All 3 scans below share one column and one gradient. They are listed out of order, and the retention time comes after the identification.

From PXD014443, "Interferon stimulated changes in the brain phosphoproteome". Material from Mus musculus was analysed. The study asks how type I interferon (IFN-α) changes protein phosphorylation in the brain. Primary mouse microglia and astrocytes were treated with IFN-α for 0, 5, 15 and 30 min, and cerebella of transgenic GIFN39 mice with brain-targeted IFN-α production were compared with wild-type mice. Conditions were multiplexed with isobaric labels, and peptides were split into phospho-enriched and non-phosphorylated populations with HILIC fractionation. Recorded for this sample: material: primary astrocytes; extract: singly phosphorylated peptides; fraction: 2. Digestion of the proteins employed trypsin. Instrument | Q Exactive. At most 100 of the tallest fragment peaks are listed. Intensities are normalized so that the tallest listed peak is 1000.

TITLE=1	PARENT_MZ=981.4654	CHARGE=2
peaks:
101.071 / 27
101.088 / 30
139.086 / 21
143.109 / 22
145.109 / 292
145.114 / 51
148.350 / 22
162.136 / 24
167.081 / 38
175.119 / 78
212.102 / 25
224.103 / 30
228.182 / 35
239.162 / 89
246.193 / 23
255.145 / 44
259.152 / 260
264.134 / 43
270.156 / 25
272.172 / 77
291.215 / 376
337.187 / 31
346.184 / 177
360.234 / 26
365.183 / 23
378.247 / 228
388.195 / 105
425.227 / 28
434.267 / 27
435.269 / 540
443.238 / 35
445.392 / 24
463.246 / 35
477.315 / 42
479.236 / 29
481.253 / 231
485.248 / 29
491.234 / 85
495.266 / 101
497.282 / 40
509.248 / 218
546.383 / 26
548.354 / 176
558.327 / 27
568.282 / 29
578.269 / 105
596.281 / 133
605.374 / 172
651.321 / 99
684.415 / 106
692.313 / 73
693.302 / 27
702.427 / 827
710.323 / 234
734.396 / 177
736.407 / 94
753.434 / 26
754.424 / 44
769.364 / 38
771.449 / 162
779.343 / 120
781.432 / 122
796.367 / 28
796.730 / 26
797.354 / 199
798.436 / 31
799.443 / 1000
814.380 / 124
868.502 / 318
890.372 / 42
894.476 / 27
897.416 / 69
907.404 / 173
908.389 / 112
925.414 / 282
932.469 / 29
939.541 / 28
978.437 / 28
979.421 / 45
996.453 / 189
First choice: (itraq4)-NSYSNSQAPS(ph)PGLGSK(itraq4) (prob. 99%)
Peak assignments: 101.07 imm Q, 145.11 tag ion, 259.15 b1, 291.22 y1, 346.18 b2, 360.23 y2-H2O, 378.25 y2, 435.27 y3, 481.25 a3, 491.23 b3-H2O, 509.25 b3, 548.35 y4, 568.28 a4, 578.27 b4-H2O, 596.28 b4, 605.37 y5, 684.42 y6-H2O, 692.31 b5-H2O, 693.30 b5-NH3, 702.43 y6, 710.32 b5, 769.36 a6, 771.45 y7-H3PO4, 779.34 b6-H2O, 797.35 b6, 868.50 y8-H3PO4, 897.42 a7, 907.40 b7-H2O, 908.39 b7-NH3, 925.41 b7, 932.47 precursor-H3PO4++, 939.54 y9-H3PO4, 978.44 b8-H2O, 979.42 b8-NH3, 996.45 b8
tR = 71.3 min

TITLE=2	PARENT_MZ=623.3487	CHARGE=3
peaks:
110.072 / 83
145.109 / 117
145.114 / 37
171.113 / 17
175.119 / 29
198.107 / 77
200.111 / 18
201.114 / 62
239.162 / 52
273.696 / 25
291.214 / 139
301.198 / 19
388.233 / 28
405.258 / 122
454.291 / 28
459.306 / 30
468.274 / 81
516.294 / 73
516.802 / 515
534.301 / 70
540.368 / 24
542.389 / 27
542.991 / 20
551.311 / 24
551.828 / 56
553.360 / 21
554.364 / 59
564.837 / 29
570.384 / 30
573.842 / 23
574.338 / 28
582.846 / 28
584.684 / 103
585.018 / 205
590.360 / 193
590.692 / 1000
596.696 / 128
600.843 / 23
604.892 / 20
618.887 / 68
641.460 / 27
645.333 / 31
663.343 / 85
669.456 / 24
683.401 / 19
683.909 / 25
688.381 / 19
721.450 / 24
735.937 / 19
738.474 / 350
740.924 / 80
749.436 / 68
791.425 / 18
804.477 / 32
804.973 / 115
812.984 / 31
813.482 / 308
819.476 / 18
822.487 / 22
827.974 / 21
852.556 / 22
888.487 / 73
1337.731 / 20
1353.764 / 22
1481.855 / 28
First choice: (itraq4)-RAVVVS(ph)PK(itraq4)EENK(itraq4) (prob. 99%)
Peak assignments: 145.11 tag ion, 171.11 int(AV), 291.21 y1, 388.23 y2-NH3, 405.26 y2, 454.29 b3-NH3, 468.27 y5++, 516.29 y3-H2O, 516.80 y6++, 534.30 y3, 542.39 a4, 551.31 y7-H3PO4++, 553.36 b4-NH3, 554.36 b8-H3PO4++, 570.38 b4, 590.69 precursor-H3PO4+++, 600.84 y8-H3PO4++, 618.89 b9-H3PO4++, 641.46 a5, 645.33 y4-H2O, 663.34 y4, 669.46 b5, 738.47 b6-H3PO4
tR = 51.5 min

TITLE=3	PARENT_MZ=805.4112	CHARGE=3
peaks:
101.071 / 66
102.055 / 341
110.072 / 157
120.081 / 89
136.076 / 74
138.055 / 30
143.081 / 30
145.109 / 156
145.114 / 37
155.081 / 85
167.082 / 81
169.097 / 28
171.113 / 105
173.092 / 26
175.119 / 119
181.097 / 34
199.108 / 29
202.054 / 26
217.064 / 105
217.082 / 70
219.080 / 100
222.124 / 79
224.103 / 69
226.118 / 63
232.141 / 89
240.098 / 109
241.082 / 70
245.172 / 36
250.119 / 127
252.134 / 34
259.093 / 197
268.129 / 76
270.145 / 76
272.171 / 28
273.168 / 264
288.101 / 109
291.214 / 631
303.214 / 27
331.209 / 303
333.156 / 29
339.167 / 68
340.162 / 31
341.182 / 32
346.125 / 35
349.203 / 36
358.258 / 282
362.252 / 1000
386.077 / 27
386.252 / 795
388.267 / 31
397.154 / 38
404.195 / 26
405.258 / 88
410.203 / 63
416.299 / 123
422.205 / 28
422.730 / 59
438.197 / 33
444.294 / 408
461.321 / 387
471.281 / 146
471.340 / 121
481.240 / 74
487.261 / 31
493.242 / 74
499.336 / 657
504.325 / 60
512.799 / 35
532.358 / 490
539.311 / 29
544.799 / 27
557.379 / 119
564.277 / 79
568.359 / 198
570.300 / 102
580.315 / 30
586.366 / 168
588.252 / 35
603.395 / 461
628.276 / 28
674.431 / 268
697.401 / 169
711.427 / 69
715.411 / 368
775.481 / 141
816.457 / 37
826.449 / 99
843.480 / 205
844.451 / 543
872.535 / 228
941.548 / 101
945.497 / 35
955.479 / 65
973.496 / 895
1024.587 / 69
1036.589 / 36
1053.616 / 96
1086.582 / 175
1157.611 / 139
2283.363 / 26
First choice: (itraq4)-GAILSEEELAAM(ox)S(ph)PTAAAVAK(itraq4) (prob. 99%)
Peak assignments: 102.06 imm E, 143.08 int(AA), 145.11 tag ion, 155.08 int(TA-H2O), 171.11 int(AV), 173.09 int(TA), 181.10 int(PT-H2O), 199.11 int(PT), 217.08 int(SE), 219.08 int(AM(ox)), 241.08 int(EE-H2O), 245.17 a2, 252.13 int(PTA-H2O), 259.09 int(EE), 270.15 int(PTA), 273.17 b2, 291.21 y1, 341.18 int(PTAA), 346.13 int(SEE), 358.26 a3, 362.25 y2, 386.08 int(AM(ox)S(ph)), 386.25 b3, 444.29 y3-NH3, 461.32 y3, 471.28 y9-H3PO4++, 471.34 a4, 499.34 b4, 532.36 y4, 544.80 y10-H3PO4++, 568.36 b5-H2O, 580.32 y11-H3PO4++, 586.37 b5, 603.40 y5, 674.43 y6, 697.40 b6-H2O, 715.41 b6, 775.48 y7, 816.46 a7, 826.45 b7-H2O, 844.45 b7, 872.54 y8, 941.55 y9-H3PO4, 945.50 a8, 955.48 b8-H2O, 973.50 b8, 1086.58 b9, 1157.61 b10
tR = 123.1 min